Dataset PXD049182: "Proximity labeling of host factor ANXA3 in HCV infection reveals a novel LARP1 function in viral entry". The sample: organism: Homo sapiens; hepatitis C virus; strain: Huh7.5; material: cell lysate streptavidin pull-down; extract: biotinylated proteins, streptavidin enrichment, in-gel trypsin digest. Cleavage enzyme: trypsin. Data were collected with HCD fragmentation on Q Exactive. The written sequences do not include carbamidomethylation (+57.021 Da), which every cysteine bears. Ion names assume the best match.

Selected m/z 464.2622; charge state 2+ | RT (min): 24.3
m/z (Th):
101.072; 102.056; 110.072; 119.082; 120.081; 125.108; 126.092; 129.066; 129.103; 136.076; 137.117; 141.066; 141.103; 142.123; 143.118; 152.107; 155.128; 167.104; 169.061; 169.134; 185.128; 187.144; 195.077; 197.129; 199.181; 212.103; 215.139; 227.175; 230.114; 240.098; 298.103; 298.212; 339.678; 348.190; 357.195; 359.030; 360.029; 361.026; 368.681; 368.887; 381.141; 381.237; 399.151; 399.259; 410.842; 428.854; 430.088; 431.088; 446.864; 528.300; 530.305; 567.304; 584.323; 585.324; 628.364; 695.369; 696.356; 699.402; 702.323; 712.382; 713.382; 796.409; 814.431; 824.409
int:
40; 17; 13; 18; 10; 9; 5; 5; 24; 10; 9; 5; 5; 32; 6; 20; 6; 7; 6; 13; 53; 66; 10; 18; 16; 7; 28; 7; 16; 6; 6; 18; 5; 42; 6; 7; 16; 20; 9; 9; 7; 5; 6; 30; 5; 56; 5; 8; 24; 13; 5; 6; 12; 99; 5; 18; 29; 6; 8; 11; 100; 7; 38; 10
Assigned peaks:
mz,ion
713.382,y6+
585.324,y5+
187.144,a2+
185.128,y1+
348.190,y6-H2O++
101.072,imm(Q)
814.431,y7+
399.259,y3+
696.356,y6-NH3+
215.139,b2+
197.129,b2-H2O+
695.369,y6-H2O+
298.212,y2+
102.056,imm(E)
230.114,internal TQ
528.300,y4+
212.103,internal TQ-H2O
357.195,y6++
Sequence: LTQGETLR[+10.0083]
Confidence: 0.99
Modifications: a heavy SILAC label on R8
Calculated mass: 926.5061 Da
Precursor mass error: +4.1 ppm
Matched intensity: 56%
Protein match: Delta(24)-sterol reductase (DHCR24, Q15392)
Position in protein: 368-375
Order not fixed by the main ion series: none